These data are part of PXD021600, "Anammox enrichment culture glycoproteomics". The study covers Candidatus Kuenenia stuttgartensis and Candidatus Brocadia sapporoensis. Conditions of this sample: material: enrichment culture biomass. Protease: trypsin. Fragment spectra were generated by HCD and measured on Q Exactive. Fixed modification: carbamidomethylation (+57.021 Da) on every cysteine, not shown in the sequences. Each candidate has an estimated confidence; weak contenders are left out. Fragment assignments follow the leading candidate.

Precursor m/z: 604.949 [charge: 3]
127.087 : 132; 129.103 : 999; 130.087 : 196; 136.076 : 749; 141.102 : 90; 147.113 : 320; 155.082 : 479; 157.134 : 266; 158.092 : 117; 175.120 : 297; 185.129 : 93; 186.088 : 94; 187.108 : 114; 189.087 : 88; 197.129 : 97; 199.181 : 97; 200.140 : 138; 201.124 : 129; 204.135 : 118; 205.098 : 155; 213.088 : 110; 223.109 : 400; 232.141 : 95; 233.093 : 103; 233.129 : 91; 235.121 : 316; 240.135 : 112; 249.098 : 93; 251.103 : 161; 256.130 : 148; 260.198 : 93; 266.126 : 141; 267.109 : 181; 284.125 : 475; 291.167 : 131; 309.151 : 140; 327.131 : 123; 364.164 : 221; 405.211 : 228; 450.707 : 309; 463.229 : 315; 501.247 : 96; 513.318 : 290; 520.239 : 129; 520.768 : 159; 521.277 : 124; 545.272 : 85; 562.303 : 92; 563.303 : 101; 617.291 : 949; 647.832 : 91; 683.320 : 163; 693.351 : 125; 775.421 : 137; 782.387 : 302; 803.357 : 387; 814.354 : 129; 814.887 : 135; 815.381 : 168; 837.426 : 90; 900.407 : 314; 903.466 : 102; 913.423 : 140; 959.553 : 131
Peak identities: y1 +K at 147.113, y2 +G at 204.135, y3 +S at 291.167, y4 +N at 405.211, y5 +D at 520.239, y6 +P at 617.291, y6++ at 309.151, y8 +GE at 803.357, y9 +P at 900.407, y9++ at 450.707, b2 +VP at 197.129, b4 +HE at 463.229, b5 +V at 562.303, b7 +YG at 782.387, b8 +M at 913.423, y1-H2O at 129.103, y1-NH3 at 130.087, y2-NH3 at 187.108, internal PGE at 284.125, internal PDN at 327.131, internal PHE at 364.164, internal PHEVYG at 683.320, imm(Y) at 136.076
Rank 1: VPHEVYGMPGEPDNSGK, firm, 99%
Modified residues: none
Molecular formula: C78H117N21O27S
Bonds covered: 12 of 16
Observed mass: 1811.825 Da
Order not shown by the fragments: V1-P2, H3-E4, Y6-G7, G10-E11